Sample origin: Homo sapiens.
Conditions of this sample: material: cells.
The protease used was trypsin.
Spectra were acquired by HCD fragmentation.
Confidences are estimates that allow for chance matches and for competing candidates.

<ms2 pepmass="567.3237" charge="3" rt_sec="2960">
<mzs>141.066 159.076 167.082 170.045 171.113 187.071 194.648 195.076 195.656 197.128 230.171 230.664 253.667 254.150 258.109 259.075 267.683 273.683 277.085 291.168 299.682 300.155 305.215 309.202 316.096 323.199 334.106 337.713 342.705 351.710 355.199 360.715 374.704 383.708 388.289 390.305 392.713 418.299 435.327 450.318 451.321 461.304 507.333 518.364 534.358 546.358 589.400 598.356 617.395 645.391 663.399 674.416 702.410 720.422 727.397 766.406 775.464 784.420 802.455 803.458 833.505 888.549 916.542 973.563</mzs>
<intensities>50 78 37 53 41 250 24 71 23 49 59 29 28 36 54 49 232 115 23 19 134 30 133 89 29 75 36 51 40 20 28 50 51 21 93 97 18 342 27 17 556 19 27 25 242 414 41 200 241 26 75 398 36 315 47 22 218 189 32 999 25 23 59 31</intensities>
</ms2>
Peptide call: [+304.2071]-IQAGEIGEM[+15.9949]K[+304.2071]
Certainty: 99%
Theoretical neutral mass: 1698.9472 Da
Mass error: +1.2 ppm
Intensity explained: 83%
Backbone bonds with an ion: 9 of 9
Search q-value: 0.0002
Source protein: Y-box-binding protein 3 (YBX3, P16989)
Taxon: Homo sapiens
Fragment assignments: 159.076 -> internal GE-CO; 171.113 -> internal IG; 187.071 -> internal GE; 258.109 -> internal AGE; 259.075 -> internal EM[+15.9949]-H2O; 267.683 -> y2-CH4SO++; 277.085 -> internal EM[+15.9949]; 291.168 -> y2-NH3++; 299.682 -> y2++; 300.155 -> internal GEI; 305.215 -> cleaved tag; 316.096 -> internal GEM[+15.9949]-H2O; 334.106 -> internal GEM[+15.9949]; 355.199 -> y3-H2O++; 360.715 -> y4-CH4SO++; 383.708 -> y4-H2O++; 390.305 -> a1; 392.713 -> y4++; 418.299 -> b1; 451.321 -> y1; 518.364 -> a2; 534.358 -> y2-CH4SO; 546.358 -> b2; 589.400 -> a3; 598.356 -> y2; 617.395 -> b3; 663.399 -> y3-CH4SO; 674.416 -> b4; 720.422 -> y4-CH4SO; 727.397 -> y3; 766.406 -> y4-H2O; 775.464 -> a5; 784.420 -> y4; 803.458 -> b5; 833.505 -> y5-CH4SO; 888.549 -> a6; 916.542 -> b6; 973.563 -> b7